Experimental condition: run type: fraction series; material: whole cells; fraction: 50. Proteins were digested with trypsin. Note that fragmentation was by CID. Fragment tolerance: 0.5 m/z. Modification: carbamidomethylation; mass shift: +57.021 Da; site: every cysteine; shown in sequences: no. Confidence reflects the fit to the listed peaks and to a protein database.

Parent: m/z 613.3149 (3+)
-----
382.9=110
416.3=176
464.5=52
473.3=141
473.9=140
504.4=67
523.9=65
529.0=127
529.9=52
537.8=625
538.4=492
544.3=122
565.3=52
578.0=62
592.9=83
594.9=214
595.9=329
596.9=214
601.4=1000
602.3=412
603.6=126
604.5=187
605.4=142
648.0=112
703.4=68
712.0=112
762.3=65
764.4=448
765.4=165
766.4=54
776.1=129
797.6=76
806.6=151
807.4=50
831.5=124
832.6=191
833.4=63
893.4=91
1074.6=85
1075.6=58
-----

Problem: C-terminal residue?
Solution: Arginine (R).

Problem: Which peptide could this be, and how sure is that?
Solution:
* ILHHTTGANEYGQQLR	0.99

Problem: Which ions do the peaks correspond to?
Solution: 382.9: y6++; 416.3: y3+ or b8++; 473.3: b9++ or a4+; 504.4: y8++; 529.0: b10-H2O++; 537.8: b10++; 544.3: y4+; 601.4: y5+; 648.0: b12++; 703.4: b6+; 712.0: b13++; 764.4: y6+; 765.4: y6+ isotope; 776.1: b14++; 797.6: y14-H2O++; 806.6: y14++; 831.5: b8+; 832.6: b15++; 893.4: y7+; 1074.6: b10+; 1075.6: b10+ isotope

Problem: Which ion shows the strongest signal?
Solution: For m/z 601.4, the assignment is y5+: the last 5 residues (GQQLR), charge 1+.

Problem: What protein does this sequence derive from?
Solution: pyruvate decarboxylase (CHLRE_03g165700v5, A0A2K3DWR0), residues 118 to 133.

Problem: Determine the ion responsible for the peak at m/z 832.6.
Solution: The ion observed at m/z 832.6 is b15++. It represents the first 15 residues (ILHHTTGANEYGQQL), charge 2+.

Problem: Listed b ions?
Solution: b6, b8, b10, b12, b13, b14 and b15.